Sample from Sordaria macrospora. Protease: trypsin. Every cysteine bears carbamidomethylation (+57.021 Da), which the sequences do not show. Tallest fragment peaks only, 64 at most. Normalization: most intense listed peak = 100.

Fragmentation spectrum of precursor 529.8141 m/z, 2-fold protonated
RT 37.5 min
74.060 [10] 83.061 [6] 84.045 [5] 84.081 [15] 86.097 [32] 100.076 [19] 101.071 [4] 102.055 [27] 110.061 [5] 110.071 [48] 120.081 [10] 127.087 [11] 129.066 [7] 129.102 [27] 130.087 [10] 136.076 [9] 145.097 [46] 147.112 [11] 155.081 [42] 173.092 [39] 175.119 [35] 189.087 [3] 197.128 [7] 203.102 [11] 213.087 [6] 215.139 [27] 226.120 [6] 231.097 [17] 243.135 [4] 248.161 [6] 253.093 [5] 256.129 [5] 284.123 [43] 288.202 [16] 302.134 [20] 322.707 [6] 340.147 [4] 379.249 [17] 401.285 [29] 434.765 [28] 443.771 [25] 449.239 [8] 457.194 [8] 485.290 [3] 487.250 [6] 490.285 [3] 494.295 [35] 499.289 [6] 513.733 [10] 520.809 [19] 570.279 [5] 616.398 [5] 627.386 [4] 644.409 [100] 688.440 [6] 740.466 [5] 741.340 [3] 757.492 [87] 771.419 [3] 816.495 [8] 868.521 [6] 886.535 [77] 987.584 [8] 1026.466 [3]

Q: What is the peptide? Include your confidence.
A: ATELDKLLR
Confidence in the match: almost certain

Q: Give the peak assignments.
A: 175.119 y1 | 288.202 y2 | 401.285 y3 | 644.409 y5 | 322.707 y5(2+) | 757.492 y6 | 379.249 y6(2+) | 886.535 y7 | 443.771 y7(2+) | 987.584 y8 | 494.295 y8(2+) | 173.092 b2 | 302.134 b3 | 771.419 b7 | 627.386 y5-NH3 | 740.466 y6-NH3 | 868.521 y7-H2O | 434.765 y7-H2O(2+) | 485.290 y8-H2O(2+) | 155.081 b2-H2O | 284.123 b3-H2O | 145.097 a2 | 520.809 precursor-H2O(2+) | 203.102 int(TE-CO) | 213.087 int(TE-H2O) | 215.139 int(EL-CO) | 231.097 int(TE) | 243.135 int(EL) | 74.060 T immonium | 84.045 E-H2O immonium | 84.081 K-NH3 immonium | 86.097 L/I immonium | 102.055 E immonium